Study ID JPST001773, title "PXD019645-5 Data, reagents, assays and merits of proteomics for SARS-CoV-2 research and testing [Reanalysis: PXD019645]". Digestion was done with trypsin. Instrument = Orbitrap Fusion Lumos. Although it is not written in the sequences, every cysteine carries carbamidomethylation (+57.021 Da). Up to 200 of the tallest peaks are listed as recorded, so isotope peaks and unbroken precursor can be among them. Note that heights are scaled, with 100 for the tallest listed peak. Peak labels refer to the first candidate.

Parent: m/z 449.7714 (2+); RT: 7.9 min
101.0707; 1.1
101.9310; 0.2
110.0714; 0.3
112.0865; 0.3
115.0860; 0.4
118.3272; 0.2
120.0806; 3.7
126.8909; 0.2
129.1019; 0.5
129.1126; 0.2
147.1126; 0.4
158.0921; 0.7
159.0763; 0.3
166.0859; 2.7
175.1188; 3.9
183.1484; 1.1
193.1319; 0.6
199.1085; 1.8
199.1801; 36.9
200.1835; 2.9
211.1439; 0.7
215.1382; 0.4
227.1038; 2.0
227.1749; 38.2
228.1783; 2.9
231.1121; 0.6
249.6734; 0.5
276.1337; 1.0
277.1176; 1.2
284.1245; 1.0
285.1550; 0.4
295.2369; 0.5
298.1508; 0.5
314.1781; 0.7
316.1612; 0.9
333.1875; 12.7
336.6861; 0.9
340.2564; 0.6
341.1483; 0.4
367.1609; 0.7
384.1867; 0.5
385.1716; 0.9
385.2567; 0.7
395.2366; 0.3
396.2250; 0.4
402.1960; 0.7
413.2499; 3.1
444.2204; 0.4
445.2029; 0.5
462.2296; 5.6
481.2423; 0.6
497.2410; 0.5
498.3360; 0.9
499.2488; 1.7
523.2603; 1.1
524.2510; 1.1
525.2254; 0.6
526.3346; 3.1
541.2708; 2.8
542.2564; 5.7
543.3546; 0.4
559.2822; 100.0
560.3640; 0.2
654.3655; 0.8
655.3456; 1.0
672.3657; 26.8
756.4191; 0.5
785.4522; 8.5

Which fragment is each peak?
- 175.1188: y1 +R
- 333.1875: y3 +GT
- 462.2296: y4 +E
- 559.2822: y5 +P
- 672.3657: y6 +I
- 336.6861: y6^2+
- 785.4522: y7 +L
- 227.1749: b2 +IL
- 340.2564: b3 +I
- 158.0921: y1-NH3
- 316.1612: y3-NH3
- 444.2204: y4-H2O
- 445.2029: y4-NH3
- 541.2708: y5-H2O
- 542.2564: y5-NH3
- 655.3456: y6-NH3
- 199.1801: a2
- 159.0763: int GT
- 183.1484: int IP-CO
- 199.1085: int PE-CO
- 211.1439: int IP
- 227.1038: int PE
- 284.1245: int PEG
- 385.1716: int PEGT
- 112.0865: immonium R-NH3
- 129.1126: immonium R
- 200.1835: a2 13C
- 228.1783: b2 13C

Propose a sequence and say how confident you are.
ILIPEGTR
P(correct): 99%

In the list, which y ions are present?
y1, y3, y4, y5, y6 and y7.

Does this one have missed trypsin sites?
None present.

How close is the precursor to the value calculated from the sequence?
Since the calculated m/z is 449.7715, the error works out to -0.1 ppm.